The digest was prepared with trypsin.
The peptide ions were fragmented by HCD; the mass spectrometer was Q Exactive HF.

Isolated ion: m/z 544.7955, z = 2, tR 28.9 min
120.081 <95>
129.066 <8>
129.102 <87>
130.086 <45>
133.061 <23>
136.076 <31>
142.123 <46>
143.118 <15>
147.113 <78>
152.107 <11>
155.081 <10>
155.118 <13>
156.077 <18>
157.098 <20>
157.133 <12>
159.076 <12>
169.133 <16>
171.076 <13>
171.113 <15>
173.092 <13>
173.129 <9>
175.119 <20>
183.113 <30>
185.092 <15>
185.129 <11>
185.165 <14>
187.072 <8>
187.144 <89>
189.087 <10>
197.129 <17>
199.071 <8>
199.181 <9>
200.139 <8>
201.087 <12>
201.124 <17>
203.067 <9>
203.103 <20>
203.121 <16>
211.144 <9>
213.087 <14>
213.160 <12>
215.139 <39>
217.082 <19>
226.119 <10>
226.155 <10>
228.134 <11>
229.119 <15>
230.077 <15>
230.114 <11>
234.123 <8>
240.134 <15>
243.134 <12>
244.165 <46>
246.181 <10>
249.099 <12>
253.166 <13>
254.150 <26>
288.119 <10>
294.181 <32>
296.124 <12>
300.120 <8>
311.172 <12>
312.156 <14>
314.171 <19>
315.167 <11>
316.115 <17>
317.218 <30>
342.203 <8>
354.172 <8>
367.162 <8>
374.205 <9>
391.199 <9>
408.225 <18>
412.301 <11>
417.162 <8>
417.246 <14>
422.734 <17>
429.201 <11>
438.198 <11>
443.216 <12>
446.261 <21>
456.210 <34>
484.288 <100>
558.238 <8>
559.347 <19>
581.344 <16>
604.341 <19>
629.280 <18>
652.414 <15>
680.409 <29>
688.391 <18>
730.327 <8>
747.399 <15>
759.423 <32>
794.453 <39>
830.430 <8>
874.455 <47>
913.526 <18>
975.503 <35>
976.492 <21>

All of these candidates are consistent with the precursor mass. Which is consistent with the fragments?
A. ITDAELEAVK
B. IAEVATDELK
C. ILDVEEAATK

A, which is ITDAELEAVK. b and y ions that find a matching peak: 10 for A, 4 for B and 4 for C.

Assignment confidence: high, 99%
Annotation: 187.144 -> a2, 129.102 -> y1-H2O, 147.113 -> y1, 874.455 -> y8, 130.086 -> y1-NH3, 215.139 -> b2, 975.503 -> y9, 759.423 -> y7, 317.218 -> y3, 446.261 -> y4, 314.171 -> AEL internal, 559.347 -> y5, 688.391 -> y6, 197.129 -> b2-H2O, 316.115 -> DAE internal, 312.156 -> b3-H2O, 443.216 -> AELE internal, 429.201 -> DAEL internal, 288.119 -> TDA internal, 246.181 -> y2, 417.162 -> TDAE internal
Another precursor seems to contribute: LRVDPVNFK (2+), giving 294.181 -> y2, 408.225 -> y3, 484.288 -> b4, 581.344 -> b5, 604.341 -> y5, 680.409 -> b6, 794.453 -> b7